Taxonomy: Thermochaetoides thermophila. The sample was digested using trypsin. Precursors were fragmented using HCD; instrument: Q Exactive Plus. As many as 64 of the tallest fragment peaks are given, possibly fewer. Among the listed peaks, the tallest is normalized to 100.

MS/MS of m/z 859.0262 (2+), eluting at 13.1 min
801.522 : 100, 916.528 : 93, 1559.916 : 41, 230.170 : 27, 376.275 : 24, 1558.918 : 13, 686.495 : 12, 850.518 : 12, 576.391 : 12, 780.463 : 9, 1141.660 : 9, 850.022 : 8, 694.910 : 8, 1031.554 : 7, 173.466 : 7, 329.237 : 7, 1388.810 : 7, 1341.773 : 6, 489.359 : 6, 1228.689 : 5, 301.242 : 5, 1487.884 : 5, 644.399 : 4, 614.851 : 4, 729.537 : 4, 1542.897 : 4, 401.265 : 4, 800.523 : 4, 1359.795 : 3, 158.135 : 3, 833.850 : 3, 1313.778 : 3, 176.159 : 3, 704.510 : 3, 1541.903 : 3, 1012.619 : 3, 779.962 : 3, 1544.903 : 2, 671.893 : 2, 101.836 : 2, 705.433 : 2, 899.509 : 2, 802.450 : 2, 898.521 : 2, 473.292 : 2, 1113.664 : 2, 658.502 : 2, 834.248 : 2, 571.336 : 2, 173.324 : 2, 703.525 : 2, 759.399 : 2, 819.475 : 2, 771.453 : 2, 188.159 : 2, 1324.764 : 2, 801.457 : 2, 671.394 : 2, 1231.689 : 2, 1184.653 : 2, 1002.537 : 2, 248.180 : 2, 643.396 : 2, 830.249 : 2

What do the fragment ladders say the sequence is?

For precursor m/z 859.0262 and charge 2+: neutral mass 1716.038 Da.

y-ion ladder, read starting at the C-terminus, from H2O plus a proton (19.018):
y1 376.275: +357.257 = K(+229.16)
y2 489.359: +113.084 = L/I
y3 576.391: +87.032 = S
y4 705.433: +129.042 = E
y5 819.475: +114.042 = N
y6 916.528: +97.053 = P
y7 1031.554: +115.026 = D
y8 1388.810: +357.256 = K(+229.16)
Going from the last y ion to the whole peptide (MH+): 328.24 = V with the terminal +229.16

b ladder (N-terminus first), start = proton (1.007):
b1 329.237: +328.230 = V with the terminal +229.16
b2 686.495: +357.258 = K(+229.16)
b3 801.522: +115.027 = D
b5 1012.619: +211.097 = perhaps N + P (order unknown)
b6 1141.660: +129.041 = E
b7 1228.689: +87.029 = S
b8 1341.773: +113.084 = L/I
Step from the final b ion to the whole peptide (MH+ - H2O): 357.26 = K(+229.16)

Match: (tmt)-VK(tmt)DPNESIK(tmt), calculated mass 1716.039 Da. The mass differences alone cannot distinguish L from I.

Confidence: 0.99
Peak annotations:
376.275 y1
489.359 y2
576.391 y3
705.433 y4
819.475 y5
916.528 y6
1031.554 y7
1388.810 y8
694.910 y8^2
329.237 b1
686.495 b2
801.522 b3
1012.619 b5
1141.660 b6
571.336 b6^2
1228.689 b7
614.851 b7^2
1341.773 b8
671.394 b8^2
802.450 y5-17
898.521 y6-18
899.509 y6-17
301.242 a1
658.502 a2
1113.664 a6
1313.778 a8
850.022 precursor-18^2
850.518 precursor-17^2
473.292 int(K(tmt)D)
230.170 tag ion
671.893 b8^2+i